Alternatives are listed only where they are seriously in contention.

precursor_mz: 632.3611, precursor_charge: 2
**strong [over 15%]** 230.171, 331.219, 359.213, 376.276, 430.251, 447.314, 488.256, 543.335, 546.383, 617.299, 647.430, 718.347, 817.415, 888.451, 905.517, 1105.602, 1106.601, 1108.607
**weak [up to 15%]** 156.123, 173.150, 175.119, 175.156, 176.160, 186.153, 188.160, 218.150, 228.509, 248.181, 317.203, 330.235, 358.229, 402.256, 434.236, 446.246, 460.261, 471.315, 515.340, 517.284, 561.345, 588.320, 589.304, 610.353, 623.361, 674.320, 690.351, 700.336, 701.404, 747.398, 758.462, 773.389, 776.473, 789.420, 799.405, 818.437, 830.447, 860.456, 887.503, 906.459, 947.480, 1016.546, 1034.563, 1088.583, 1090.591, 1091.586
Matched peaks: 230.17 (tag ion), 331.22 (a1), 359.21 (b1), 376.28 (y1), 447.31 (y2), 460.26 (a2), 488.26 (b2), 546.38 (y3), 589.30 (a3), 617.30 (b3), 623.36 (precursor-H2O^2), 647.43 (y4), 690.35 (a4), 700.34 (b4-H2O), 718.35 (b4), 758.46 (y5-H2O), 776.47 (y5), 789.42 (a5), 799.41 (b5-H2O), 817.42 (b5), 860.46 (a6), 887.50 (y6-H2O), 888.45 (b6), 905.52 (y6)
Assignment: [+229.1629]-EEETVAK[+229.1629]
Confidence: very strong, 99%
Molecular formula: C49[13C]8H96N10[15N]2O19
Calculated monoisotopic mass: 1262.7124 Da
Explained intensity: 59%
Bonds covered: 6 of 6
Species: Saccharomyces cerevisiae
Observed mass: 1262.708 Da
Order not shown by the fragments: none

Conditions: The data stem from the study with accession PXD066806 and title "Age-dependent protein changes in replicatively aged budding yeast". The material is from Saccharomyces cerevisiae. Sample details: strain: BY4743 (diploid); material: isolated nuclei. The peptides come from proteins digested with trypsin. Instrument = Q Exactive.